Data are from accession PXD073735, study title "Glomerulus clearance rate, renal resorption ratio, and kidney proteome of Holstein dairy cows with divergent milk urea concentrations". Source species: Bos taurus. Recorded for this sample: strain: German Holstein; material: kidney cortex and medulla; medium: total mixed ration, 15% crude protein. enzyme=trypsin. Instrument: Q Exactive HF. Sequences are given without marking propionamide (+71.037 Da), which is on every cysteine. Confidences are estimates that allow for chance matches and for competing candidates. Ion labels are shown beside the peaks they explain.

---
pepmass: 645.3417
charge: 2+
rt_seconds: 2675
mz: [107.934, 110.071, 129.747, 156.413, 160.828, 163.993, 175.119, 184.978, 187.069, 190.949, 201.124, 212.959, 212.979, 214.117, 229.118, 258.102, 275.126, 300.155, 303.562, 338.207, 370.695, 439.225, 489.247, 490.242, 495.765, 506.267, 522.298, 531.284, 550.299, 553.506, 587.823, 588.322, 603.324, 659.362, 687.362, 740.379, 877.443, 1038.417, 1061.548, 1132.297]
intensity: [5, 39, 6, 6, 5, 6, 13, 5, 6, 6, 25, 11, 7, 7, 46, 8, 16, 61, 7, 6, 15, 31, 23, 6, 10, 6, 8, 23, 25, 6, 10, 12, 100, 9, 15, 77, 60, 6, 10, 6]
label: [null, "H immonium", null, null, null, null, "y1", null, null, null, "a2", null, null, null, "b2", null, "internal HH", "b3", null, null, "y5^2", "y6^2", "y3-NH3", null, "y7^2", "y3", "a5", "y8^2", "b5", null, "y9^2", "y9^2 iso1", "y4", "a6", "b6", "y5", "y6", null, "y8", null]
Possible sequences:
  DIAIHHPW[Dioxidation]IR, 85%
Mods: dioxidation on W8
Matched intensity: 85%
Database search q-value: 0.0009
Protein's organism: Bos taurus
Measured neutral mass: 1288.669 Da